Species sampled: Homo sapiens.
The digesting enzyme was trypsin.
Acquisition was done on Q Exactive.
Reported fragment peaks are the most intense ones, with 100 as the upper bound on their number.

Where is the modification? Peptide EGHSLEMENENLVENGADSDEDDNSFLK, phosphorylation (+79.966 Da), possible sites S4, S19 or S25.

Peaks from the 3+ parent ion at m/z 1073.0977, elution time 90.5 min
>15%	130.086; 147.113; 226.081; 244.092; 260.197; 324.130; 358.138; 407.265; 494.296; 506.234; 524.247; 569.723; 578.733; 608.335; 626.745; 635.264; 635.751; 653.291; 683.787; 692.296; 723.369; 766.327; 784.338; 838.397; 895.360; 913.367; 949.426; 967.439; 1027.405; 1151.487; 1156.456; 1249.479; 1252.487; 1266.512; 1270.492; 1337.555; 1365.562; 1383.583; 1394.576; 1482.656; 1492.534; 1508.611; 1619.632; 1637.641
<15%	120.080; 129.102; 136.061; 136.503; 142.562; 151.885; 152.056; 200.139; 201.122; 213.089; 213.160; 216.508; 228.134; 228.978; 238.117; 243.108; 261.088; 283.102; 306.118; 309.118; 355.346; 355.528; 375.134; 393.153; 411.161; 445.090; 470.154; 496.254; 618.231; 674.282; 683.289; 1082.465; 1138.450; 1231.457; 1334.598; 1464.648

It is on S19, making the peptide EGHSLEMENENLVENGADS[Phospho]DEDDNSFLK. The signal assigned to y5 at 608.335, y6 at 723.369 and y7 at 838.397 is compatible with S19 and not with S25. S19 accounts for b6 at 653.291, b12^2 at 692.296 and b11 at 1270.492, which S4 cannot do.

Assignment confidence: 99%
Ion assignments:
1266.512 → y11-H3PO4
692.296 → b12^2
1270.492 → b11
653.291 → b6
578.733 → b10^2
1252.487 → b11-H2O
913.367 → b8
608.335 → y5
838.397 → y7
1394.576 → y13-H3PO4
1383.583 → b12
1156.456 → b10
784.338 → b7
147.113 → y1
244.092 → int EN
723.369 → y6
1151.487 → y10-H3PO4
260.197 → y2
494.296 → y4
967.439 → y8
226.081 → int EN-H2O
1508.611 → y14-H3PO4
1365.562 → b12-H2O
683.787 → b12-NH3^2
895.360 → b8-H2O
1482.656 → b13
626.745 → b11-H2O^2
524.247 → b5
324.130 → b3
506.234 → b5-H2O
407.265 → y3
1249.479 → y10
358.138 → int NEN
130.086 → y1-NH3
1492.534 → y13
1337.555 → y12-H3PO4
1027.405 → b9
1637.641 → y15-H3PO4
635.751 → b11^2
766.327 → b7-H2O
949.426 → y8-H2O
569.723 → b10-H2O^2
683.289 → b12-H2O^2
129.102 → y1-H2O
411.161 → b4
496.254 → a5
200.139 → int NL-CO
1082.465 → y9
120.080 → Imm-F
375.134 → int MEN
1138.450 → b10-H2O
1231.457 → y10-H2O
1464.648 → b13-H2O
201.122 → int SL
393.153 → b4-H2O
306.118 → b3-H2O
243.108 → int NGA
228.134 → int NL
261.088 → int EM
213.160 → int LV